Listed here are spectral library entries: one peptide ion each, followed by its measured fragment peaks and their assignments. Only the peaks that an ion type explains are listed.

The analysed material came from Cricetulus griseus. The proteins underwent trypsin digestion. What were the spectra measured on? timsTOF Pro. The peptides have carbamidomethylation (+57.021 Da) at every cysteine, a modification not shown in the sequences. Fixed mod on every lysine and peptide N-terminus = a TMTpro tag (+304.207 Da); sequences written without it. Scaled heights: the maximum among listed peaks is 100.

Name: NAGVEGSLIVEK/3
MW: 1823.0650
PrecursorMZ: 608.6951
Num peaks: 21
102.056 7 imm(E)
391.263 2 a1
419.255 19 b1
451.318 26 y1
462.296 5 a2
490.291 12 b2
547.313 94 b3
562.350 6 y2-H2O
580.358 66 y2
618.388 26 a4
646.380 100 b4
679.428 58 y3
775.424 21 b5
792.510 17 y4
832.449 24 b6
891.487 23 a7
901.466 68 b7-H2O
919.476 53 b7
1004.568 2 a8
1014.553 3 b8-H2O
1032.565 10 b8
Probability correct: 99%

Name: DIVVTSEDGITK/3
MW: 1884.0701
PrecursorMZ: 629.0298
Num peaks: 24
102.056 3 imm(E)
267.679 1 y2-H2O²⁺
420.242 34 b1
451.318 18 y1
505.331 5 a2
533.324 62 b2
552.366 68 y2
604.400 6 a3
632.391 100 b3
665.448 6 y3
722.472 13 y4
731.461 39 b4
814.500 1 b5-H2O
819.484 4 y5-H2O
832.512 10 b5
837.498 7 y5
901.533 4 b6-H2O
919.549 4 b6
948.544 3 y6-H2O
1030.577 1 b7-H2O
1035.564 2 y7-H2O
1053.584 3 y7
1145.586 3 b8-H2O
1163.611 1 b8
Probability correct: 99%

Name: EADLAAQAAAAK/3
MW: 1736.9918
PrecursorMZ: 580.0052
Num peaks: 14
406.262 2 a1
434.256 9 b1
451.318 14 y1
487.281 2 b2-H2O
505.296 7 b2
522.356 23 y2
593.391 15 y3
620.319 100 b3
664.429 12 y4
733.401 72 b4
776.450 5 a5
804.440 58 b5
875.477 22 b6
1003.539 2 b7
Probability correct: 99%